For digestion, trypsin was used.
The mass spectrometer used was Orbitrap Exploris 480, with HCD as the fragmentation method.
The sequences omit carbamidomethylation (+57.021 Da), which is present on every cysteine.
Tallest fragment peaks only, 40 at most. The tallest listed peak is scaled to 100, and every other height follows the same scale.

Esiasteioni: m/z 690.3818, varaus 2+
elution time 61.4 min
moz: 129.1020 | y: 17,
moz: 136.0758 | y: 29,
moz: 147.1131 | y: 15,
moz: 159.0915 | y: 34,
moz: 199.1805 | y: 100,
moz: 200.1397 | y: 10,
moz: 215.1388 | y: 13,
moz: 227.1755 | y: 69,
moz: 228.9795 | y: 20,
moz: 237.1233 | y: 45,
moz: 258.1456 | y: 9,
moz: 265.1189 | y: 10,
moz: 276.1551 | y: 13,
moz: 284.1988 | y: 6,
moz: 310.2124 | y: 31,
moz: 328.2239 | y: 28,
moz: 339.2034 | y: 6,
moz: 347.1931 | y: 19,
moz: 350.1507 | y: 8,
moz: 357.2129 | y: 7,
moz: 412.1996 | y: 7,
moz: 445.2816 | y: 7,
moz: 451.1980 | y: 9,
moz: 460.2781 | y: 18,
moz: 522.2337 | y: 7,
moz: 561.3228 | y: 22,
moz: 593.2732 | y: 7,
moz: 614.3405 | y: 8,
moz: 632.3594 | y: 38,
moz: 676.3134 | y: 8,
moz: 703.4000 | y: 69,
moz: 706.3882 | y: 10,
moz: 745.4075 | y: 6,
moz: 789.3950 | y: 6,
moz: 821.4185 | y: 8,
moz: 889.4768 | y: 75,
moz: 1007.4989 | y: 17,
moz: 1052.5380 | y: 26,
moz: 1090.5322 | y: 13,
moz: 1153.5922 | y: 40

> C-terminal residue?
Lysine (K)

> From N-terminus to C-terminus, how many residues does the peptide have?
Its length is 12 residues.

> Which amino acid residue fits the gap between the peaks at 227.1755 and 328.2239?
Here the gap is 101.0484, a match for threonine (T) with its residue mass of 101.0477.

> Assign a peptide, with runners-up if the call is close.
LLTYWAATLAEK (0.99)

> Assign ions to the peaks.
129.1020 = y1-H2O | 136.0758 = imm(Y) | 147.1131 = y1 | 159.0915 = imm(W) | 199.1805 = a2 | 215.1388 = internal LT | 227.1755 = b2 | 237.1233 = internal TY-CO | 258.1456 = y2-H2O | 265.1189 = internal TY | 276.1551 = y2 | 310.2124 = b3-H2O | 328.2239 = b3 | 347.1931 = y3 | 350.1507 = internal YW | 357.2129 = internal AATL | 451.1980 = internal TYW | 460.2781 = y4 | 522.2337 = internal TYWA | 561.3228 = y5 | 632.3594 = y6 | 703.4000 = y7 | 889.4768 = y8 | 1052.5380 = y9 | 1153.5922 = y10